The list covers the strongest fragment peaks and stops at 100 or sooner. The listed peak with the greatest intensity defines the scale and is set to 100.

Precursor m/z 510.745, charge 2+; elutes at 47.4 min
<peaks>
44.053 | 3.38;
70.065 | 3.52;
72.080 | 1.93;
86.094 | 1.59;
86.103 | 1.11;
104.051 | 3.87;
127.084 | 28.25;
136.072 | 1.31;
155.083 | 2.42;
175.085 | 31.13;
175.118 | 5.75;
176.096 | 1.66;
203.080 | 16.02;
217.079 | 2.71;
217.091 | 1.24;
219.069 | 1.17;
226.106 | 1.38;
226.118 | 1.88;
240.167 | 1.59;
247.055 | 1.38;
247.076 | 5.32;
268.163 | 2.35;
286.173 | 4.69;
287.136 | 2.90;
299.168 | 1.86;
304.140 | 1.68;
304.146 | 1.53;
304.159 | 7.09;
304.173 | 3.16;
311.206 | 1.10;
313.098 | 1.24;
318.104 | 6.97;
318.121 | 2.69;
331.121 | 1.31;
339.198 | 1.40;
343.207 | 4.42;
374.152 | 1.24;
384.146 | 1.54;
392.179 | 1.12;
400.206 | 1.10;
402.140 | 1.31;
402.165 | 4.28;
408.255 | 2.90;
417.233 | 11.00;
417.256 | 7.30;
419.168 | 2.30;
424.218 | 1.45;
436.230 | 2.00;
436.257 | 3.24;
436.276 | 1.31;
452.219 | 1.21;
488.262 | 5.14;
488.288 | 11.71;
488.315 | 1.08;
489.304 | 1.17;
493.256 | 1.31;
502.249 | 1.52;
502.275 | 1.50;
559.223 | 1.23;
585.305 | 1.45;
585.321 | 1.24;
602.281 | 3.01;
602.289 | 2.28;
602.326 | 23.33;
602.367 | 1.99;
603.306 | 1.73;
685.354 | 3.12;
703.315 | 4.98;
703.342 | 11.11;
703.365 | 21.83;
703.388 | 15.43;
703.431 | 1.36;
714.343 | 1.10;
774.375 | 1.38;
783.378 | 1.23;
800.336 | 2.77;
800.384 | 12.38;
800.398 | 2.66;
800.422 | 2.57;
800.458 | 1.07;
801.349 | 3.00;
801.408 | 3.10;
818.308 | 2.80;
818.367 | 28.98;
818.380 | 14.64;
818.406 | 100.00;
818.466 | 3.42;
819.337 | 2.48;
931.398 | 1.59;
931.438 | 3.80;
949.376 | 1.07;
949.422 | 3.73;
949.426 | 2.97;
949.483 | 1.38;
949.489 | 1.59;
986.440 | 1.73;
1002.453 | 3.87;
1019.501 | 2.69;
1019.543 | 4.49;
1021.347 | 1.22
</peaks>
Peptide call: AMDTNAIER
Match probability: 99%
Modifications: none
Molecular formula: C40H69N13O16S
Intensity explained: 53%
Bonds covered: 8 of 8
Protein: Large ribosomal subunit assembly factor BipA (bipA, A5VJ78)
Protein positions: 44-52
Organism: Limosilactobacillus reuteri
Measured neutral mass: 1019.475 Da
Residues whose order the peaks leave open: none
Explained peaks:
imm(L/I) 86.094
imm(M) 104.051
a2 175.085
y1 175.118
b2 203.080
internal DT 217.079
internal MD 247.076
y2-17 287.136
internal NAI 299.168
y2 304.159
b3 318.104
internal DTN 331.121
y3-17 400.206
internal DTNA 402.165
y3 417.256
b4 419.168
y4 488.288
precursor-17^2 502.249
y5-17 585.305
y5 602.326
y6-18 685.354
y6 703.365
y7-18 800.384
y7-17 801.349
y7 818.406
y8-18 931.438
y8 949.426

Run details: Sample conditions: organism: Lactobacillus reuteri; strain: ATCC 23272; material: cell pellet; time: 60 h growth; medium: MRS broth, anaerobic. For digestion, trypsin was used. Measured on TripleTOF 5600.